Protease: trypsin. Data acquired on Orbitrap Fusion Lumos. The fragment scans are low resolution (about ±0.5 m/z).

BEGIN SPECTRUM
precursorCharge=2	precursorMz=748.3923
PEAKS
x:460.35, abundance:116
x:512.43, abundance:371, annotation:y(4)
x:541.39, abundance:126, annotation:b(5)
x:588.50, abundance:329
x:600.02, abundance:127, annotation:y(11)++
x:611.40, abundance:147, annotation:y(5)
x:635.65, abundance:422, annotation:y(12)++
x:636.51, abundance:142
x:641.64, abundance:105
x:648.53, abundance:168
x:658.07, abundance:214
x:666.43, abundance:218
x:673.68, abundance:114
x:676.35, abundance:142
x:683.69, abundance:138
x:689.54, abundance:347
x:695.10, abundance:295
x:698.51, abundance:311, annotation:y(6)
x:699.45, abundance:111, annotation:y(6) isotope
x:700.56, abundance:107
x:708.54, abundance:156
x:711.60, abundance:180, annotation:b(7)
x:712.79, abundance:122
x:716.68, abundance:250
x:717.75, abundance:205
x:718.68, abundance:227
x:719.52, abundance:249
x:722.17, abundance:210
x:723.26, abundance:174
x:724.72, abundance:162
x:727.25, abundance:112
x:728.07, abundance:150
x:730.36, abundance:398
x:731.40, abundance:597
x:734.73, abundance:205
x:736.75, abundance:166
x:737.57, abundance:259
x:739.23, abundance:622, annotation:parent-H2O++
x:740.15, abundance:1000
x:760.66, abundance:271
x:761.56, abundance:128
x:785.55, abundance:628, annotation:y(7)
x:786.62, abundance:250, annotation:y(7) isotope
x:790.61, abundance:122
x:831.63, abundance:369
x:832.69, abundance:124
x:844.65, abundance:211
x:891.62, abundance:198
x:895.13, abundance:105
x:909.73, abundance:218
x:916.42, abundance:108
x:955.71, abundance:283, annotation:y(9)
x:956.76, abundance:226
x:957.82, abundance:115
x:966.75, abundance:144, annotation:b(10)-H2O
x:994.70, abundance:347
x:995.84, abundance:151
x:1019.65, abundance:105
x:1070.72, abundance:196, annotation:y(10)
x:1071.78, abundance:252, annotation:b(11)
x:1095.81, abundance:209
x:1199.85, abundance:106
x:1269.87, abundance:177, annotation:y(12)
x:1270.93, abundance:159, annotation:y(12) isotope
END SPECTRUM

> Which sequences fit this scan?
{"LLAQDGLSSVSYSR": "99%"}

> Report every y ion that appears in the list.
y4, y5, y6, y7, y9, y10, y11 and y12.

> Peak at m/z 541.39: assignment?
At m/z 541.39: b(5), corresponding to the first 5 residues (LLAQD), charge 1+.